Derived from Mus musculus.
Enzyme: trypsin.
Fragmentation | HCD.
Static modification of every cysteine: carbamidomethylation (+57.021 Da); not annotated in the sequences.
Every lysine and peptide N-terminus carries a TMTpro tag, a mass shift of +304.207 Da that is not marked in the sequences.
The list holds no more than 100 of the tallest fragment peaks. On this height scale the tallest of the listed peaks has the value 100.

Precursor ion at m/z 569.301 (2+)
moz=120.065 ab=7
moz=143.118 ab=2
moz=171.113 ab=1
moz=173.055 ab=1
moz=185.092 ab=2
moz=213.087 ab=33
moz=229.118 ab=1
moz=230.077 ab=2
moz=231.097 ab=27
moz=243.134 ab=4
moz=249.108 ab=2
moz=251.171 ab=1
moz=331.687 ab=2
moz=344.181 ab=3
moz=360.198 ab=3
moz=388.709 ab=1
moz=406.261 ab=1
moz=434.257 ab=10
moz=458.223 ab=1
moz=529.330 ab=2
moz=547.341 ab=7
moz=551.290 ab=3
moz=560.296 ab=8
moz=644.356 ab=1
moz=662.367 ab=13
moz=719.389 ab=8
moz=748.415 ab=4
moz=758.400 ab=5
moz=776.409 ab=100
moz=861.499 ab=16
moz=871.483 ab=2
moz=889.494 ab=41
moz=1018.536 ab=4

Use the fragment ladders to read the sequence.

Precursor m/z 569.301, charge 2+, neutral mass 1136.587 Da.

Stepping through the b ions from the N-terminus, beginning from a proton (1.007):
b1 434.257: +433.250 = E with the terminal +304.21
b2 547.341: +113.084 = L/I
b3 662.367: +115.026 = D
b4 719.389: +57.022 = G
b5 776.409: +57.020 = G
b6 889.494: +113.085 = L/I
b7 1018.536: +129.042 = E
Remaining mass between the last b ion and MH+ - H2O: 101.05 = T

Result: EIDGGLET, 1136.589 Da (calculated). The mass differences alone cannot distinguish L from I.

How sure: firm
Ion assignments:
120.065	y1
143.118	internal GL-CO
171.113	internal GL
173.055	internal DG
229.118	internal ID
230.077	internal DGG
231.097	y2-H2O
243.134	internal LE
249.108	y2
344.181	y3-H2O
406.261	a1
434.257	b1
458.223	y5-H2O
529.330	b2-H2O
547.341	b2
560.296	precursor-H2O²⁺
644.356	b3-H2O
662.367	b3
719.389	b4
748.415	a5
758.400	b5-H2O
776.409	b5
861.499	a6
871.483	b6-H2O
889.494	b6
1018.536	b7